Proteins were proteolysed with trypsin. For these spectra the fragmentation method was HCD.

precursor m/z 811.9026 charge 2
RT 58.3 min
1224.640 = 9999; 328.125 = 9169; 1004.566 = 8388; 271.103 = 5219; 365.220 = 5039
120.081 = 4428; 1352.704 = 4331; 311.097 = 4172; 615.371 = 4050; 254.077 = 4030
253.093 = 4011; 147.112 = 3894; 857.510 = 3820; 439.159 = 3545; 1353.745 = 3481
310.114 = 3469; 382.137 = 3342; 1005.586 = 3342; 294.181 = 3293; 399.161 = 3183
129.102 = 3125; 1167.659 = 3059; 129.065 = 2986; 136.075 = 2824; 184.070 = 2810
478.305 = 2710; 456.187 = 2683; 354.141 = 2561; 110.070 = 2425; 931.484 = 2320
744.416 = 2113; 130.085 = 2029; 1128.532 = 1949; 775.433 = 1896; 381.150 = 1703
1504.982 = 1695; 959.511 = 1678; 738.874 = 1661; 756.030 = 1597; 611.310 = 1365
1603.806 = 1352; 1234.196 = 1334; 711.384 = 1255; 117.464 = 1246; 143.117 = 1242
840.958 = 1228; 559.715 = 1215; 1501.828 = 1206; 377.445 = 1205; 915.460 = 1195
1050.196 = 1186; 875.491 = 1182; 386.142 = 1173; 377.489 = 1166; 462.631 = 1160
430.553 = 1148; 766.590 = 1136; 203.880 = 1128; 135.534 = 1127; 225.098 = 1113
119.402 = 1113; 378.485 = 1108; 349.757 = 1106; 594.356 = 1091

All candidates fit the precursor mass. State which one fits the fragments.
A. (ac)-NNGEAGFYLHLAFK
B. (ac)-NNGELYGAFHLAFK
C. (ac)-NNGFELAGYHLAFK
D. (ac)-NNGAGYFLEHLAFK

Result: D, (ac)-NNGAGYFLEHLAFK. For the b and y ions, the match counts are 8 for A, 8 for B, 8 for C and 13 for D.

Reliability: 0.99
Annotation:
* 110.070 = imm H
* 120.081 = imm F
* 129.065 = a1
* 129.102 = y1-H2O
* 130.085 = y1-NH3
* 136.075 = imm Y
* 147.112 = y1
* 253.093 = b2-H2O
* 254.077 = b2-NH3
* 271.103 = b2
* 294.181 = y2
* 310.114 = b3-H2O
* 311.097 = b3-NH3
* 328.125 = b3
* 365.220 = y3
* 381.150 = b4-H2O
* 382.137 = b4-NH3
* 399.161 = b4
* 439.159 = b5-NH3
* 456.187 = b5
* 478.305 = y4
* 615.371 = y5
* 744.416 = y6
* 1004.566 = y8
* 1224.640 = y10
* 1352.704 = y12